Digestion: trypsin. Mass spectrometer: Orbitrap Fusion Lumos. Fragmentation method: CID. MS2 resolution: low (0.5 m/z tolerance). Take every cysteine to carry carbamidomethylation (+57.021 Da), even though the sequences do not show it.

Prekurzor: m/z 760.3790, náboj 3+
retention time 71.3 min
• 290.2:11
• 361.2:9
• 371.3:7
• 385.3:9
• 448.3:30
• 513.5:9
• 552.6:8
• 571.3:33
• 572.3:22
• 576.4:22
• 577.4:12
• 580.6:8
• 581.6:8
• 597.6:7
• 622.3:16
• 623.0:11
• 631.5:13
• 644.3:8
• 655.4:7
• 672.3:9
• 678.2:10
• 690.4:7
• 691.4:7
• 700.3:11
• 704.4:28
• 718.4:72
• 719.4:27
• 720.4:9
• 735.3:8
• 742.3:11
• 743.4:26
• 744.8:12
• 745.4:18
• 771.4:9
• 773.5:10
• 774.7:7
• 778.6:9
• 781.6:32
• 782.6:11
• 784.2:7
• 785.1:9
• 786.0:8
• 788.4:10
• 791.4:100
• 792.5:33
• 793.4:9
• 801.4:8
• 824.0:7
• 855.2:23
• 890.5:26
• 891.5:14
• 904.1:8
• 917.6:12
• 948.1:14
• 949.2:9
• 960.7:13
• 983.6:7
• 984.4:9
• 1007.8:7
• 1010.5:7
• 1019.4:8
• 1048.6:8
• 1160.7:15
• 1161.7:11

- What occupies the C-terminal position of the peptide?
  Arginine, R.

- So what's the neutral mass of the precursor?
  Using (m/z − 1.00728) × 3, the mass is 2278.115 Da.

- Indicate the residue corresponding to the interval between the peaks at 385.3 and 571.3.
  The two peaks differ by 186.0; this matches tryptophan (W), residue mass 186.1.

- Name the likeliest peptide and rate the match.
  {"IAEAWFPTMITQVSQQSADR": 0.99}

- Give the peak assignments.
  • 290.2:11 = y2
• 361.2:9 = y3
• 371.3:7 = ?
• 385.3:9 = b4
• 448.3:30 = y4
• 513.5:9 = ?
• 552.6:8 = ?
• 571.3:33 = b5
• 572.3:22 = ?
• 576.4:22 = y5
• 577.4:12 = ?
• 580.6:8 = ?
• 581.6:8 = ?
• 597.6:7 = ?
• 622.3:16 = ?
• 623.0:11 = ?
• 631.5:13 = b11^2
• 644.3:8 = ?
• 655.4:7 = ?
• 672.3:9 = ?
• 678.2:10 = ?
• 690.4:7 = a6
• 691.4:7 = ?
• 700.3:11 = ?
• 704.4:28 = y6
• 718.4:72 = b6
• 719.4:27 = b6 M+1
• 720.4:9 = ?
• 735.3:8 = ?
• 742.3:11 = ?
• 743.4:26 = ?
• 744.8:12 = ?
• 745.4:18 = ?
• 771.4:9 = ?
• 773.5:10 = ?
• 774.7:7 = ?
• 778.6:9 = ?
• 781.6:32 = y14^2
• 782.6:11 = ?
• 784.2:7 = ?
• 785.1:9 = ?
• 786.0:8 = ?
• 788.4:10 = b14^2
• 791.4:100 = y7
• 792.5:33 = y7 M+1
• 793.4:9 = ?
• 801.4:8 = ?
• 824.0:7 = ?
• 855.2:23 = y15^2
• 890.5:26 = y8
• 891.5:14 = y8 M+1
• 904.1:8 = ?
• 917.6:12 = ?
• 948.1:14 = y16^2
• 949.2:9 = ?
• 960.7:13 = ?
• 983.6:7 = y17^2
• 984.4:9 = ?
• 1007.8:7 = ?
• 1010.5:7 = ?
• 1019.4:8 = ?
• 1048.6:8 = ?
• 1160.7:15 = b10
• 1161.7:11 = b10 M+1